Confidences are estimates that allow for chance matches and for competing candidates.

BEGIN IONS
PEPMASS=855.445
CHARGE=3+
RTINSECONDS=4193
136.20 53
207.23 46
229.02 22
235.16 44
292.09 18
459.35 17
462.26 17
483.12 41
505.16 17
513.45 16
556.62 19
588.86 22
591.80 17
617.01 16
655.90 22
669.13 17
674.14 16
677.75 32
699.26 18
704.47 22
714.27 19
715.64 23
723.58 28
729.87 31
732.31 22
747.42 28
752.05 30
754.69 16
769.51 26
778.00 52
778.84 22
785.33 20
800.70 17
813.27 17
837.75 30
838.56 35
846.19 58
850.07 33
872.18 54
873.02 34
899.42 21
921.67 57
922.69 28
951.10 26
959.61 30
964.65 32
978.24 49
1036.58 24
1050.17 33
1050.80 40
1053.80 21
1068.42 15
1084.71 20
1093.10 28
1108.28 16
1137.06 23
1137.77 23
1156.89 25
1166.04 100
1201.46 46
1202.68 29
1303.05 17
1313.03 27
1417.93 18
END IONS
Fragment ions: 136.20 imm. Y | 207.23 a2 | 235.16 b2 | 292.09 b3 | 505.16 b6-H2O | 674.14 b21^3 | 723.58 b8 or y22-H2O^3 | 778.00 y15^2 | 872.18 y17^2 | 921.67 y18^2 | 978.24 y19^2 | 1050.17 y21^2 | 1068.42 b22^2 | 1084.71 y22-H2O^2 | 1137.06 y23^2 | 1166.04 y24^2 | 1201.46 y25^2 | 1417.93 y14
Best hit: YAGSSGSIVGMHTFGASAPIKDLLGK, good
Mods: none
Chemical formula: C114H182N30O35S
Calculated monoisotopic mass: 2563.3105 Da
Explained intensity: 38%
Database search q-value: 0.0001
From protein: Transketolase (tkt, A0AAX3WE77)
Stretches of unproven order: G6-S7, G10-M11, T13-K21, L23-K26

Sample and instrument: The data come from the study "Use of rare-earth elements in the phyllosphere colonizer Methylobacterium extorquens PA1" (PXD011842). The sample was sourced from Methylorubrum extorquens PA1. Sample conditions: strain: PA1; material: bacterial cells; setting: in planta (Arabidopsis thaliana phyllosphere). The peptides come from proteins digested with trypsin. Note that the data were acquired on Orbitrap Fusion with HCD fragmentation. MS2 resolution: low (0.5 m/z tolerance).